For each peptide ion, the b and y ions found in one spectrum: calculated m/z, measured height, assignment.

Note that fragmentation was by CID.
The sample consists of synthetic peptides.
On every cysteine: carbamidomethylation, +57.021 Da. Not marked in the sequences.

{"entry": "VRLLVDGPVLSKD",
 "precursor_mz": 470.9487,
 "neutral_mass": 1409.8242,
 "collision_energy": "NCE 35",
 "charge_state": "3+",
 "mz_values": [134.045,185.134,241.676,256.177,262.140,291.210,329.692,349.172,358.203,369.261,377.235,415.716,425.761,462.256,465.251,482.345,531.837,561.324,575.353,578.335,581.413,639.401,656.385,658.377,696.440,715.398,753.462,830.425,850.515],
 "intensity_values": [42,56,42,28,83,56,486,625,500,69,125,167,417,972,153,125,417,153,125,56,139,1000,28,125,167,56,222,56,14],
 "assignment": ["y1","b3^2","b4^2","b2","y2","b5^2","y6^2","y3","y7^2","b3","b7^2","y8^2","b8^2","y4","y9^2","b4","b10^2","y5","b11^2","y11^2","b5","b12^2","y12^2","y6","b6","y7","b7","y8","b8"]}

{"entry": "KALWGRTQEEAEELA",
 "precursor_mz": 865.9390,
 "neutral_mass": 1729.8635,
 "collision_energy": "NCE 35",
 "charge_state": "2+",
 "mz_values": [499.303,556.324,600.312,635.831,700.352,712.425,764.873,766.373,813.473,821.415,941.532,1070.574,1199.617,1232.575,1270.654,1399.696,1418.655,1531.739,1602.776],
 "intensity_values": [20,10,30,50,110,30,600,30,30,1000,40,60,60,40,40,30,20,20,20],
 "assignment": ["b4","b5","b10^2","b11^2","b12^2","b6","b13^2","y13^2","b7","b14^2","b8","b9","b10","y11","b11","b12","y12","y13","y14"]}

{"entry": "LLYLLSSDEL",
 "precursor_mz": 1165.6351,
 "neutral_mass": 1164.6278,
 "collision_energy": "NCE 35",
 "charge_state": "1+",
 "mz_values": [390.239,503.323,550.235,616.407,663.320,703.439,776.404,790.471,905.498,939.467,1034.540,1052.551],
 "intensity_values": [70,160,20,300,120,150,110,150,380,150,1000,10],
 "assignment": ["b3","b4","y5","b5","y6","b6","y7","b7","b8","y8","b9","y9"]}

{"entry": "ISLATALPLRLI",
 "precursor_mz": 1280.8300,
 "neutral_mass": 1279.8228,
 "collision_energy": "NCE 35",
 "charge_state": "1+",
 "mz_values": [557.329,611.424,670.413,724.508,795.545,896.593,967.630,1036.651,1080.714,1149.735,1167.746],
 "intensity_values": [40,100,20,60,70,50,50,500,60,250,1000],
 "assignment": ["b6","y5","b7","y6","y7","y8","y9","b10","y10","b11","y11"]}

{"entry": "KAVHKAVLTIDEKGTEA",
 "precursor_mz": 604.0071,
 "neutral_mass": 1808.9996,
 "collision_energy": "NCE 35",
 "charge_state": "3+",
 "mz_values": [200.139,219.098,282.684,299.208,318.203,367.737,375.169,377.167,424.279,431.711,436.267,474.803,482.235,505.262,531.345,538.777,564.362,588.859,623.830,634.304,635.399,653.380,687.877,717.427,734.467,745.938,749.331,756.407,796.462,805.941,841.460,847.551,860.983,862.415,948.599,963.463,1061.683,1076.547,1175.615,1246.652],
 "intensity_values": [30,15,45,75,30,194,45,30,716,75,328,463,119,104,1000,104,224,358,45,313,224,149,149,134,269,90,911,149,388,284,806,224,492,627,45,492,30,134,30,30],
 "assignment": ["b2","y2","b5^2","b3","b6^2","b7^2","y7^2","y4","b8^2","y8^2","b4","b9^2","y9^2","y5","b10^2","y10^2","b5","b11^2","y12^2","y6","b6","b12^2","y13^2","b13^2","b7","b14^2","y7","y14^2","b15^2","y15^2","y16^2","b8","b16^2","y8","b9","y9","b10","y10","y11","y12"]}

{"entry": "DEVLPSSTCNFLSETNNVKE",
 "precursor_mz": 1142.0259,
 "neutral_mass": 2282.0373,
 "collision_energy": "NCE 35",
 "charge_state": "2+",
 "mz_values": [344.145,457.229,489.267,590.796,603.310,704.357,727.833,728.346,829.394,833.400,913.915,920.432,970.457,989.424,1019.991,1033.516,1068.499,1084.512,1103.467,1180.584,1250.536,1294.627,1363.620,1450.652,1454.658,1555.706,1579.694,1642.738,1680.742,1729.770,1794.785,1826.823],
 "intensity_values": [50,50,20,10,30,100,10,10,20,60,1000,200,330,40,70,60,70,110,20,40,50,20,90,20,30,40,40,30,20,20,10,180],
 "assignment": ["b3","b4","y4","y10^2","y5","y6","y12^2","b7","b8","y7","y16^2","y8","y17^2","b9","y18^2","y9","b19^2","y19^2","b10","y10","b11","y11","b12","b13","y12","y13","b14","y14","b15","y15","b16","y16"]}